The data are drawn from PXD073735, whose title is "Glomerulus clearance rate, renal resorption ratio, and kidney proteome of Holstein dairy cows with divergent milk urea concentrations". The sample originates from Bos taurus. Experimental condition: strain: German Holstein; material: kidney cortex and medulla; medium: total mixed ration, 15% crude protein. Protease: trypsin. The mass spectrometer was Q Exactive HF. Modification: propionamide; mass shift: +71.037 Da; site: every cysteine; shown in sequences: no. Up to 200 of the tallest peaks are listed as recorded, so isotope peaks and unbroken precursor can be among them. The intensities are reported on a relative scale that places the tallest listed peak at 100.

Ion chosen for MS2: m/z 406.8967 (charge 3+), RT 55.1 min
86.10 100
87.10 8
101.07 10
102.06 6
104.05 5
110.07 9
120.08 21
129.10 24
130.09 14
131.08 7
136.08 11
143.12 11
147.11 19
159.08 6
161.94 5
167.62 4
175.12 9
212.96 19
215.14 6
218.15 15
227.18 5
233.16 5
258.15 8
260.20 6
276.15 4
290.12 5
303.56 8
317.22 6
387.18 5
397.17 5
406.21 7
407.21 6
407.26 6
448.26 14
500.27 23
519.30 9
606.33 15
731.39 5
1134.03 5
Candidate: KEELLSAMVAK, 99%
Mods: none; Chemical formula: C53H95N13O17S; Monoisotopic mass: 1217.6690 Da; Explained intensity: 63%; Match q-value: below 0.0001; Source protein: Coronin-7 (CORO7, Q0V8F1)
Identified fragments:
L/I immonium 86.10
L/I immonium+i 87.10
E immonium 102.06
M immonium 104.05
y1-H2O 129.10
y1-NH3 130.09
internal SA-CO 131.08
y1 147.11
internal SA 159.08
y2 218.15
internal LL 227.18
b2 258.15
internal SAM 290.12
y3 317.22
y4 448.26
b4 500.27
y5 519.30
y6 606.33